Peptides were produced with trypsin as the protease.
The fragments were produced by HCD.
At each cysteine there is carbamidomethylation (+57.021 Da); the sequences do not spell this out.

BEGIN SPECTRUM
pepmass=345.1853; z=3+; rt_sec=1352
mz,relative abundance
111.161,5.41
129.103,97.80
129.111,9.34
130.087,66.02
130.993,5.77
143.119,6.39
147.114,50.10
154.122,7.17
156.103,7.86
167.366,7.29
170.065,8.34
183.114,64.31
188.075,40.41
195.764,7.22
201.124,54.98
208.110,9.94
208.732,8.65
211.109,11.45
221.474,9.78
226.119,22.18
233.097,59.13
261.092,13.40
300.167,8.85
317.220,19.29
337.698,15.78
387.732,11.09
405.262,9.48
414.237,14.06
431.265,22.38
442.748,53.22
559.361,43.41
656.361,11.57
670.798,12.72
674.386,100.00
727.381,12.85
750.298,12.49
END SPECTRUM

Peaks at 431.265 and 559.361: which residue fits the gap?
Delta = 128.096; match: lysine (K) (residue mass 128.095).

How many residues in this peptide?
Its length is 9 residues.

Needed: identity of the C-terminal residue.
Lysine, i.e. K.

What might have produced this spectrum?
MEVDKNGLK (confident, 99%)

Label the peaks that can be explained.
129.103	y1-H2O
130.087	y1-NH3
147.114	y1
233.097	a2
261.092	b2
300.167	internal KNG
317.220	y3
337.698	y6(2+)
414.237	y4-NH3
431.265	y4
442.748	y8-H2O(2+)
559.361	y5
674.386	y6

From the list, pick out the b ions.
b2.

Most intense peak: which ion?
m/z 674.386 is y6: the last 6 residues (DKNGLK), charge 1+.

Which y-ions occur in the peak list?
y1, y3, y4, y5 and y6.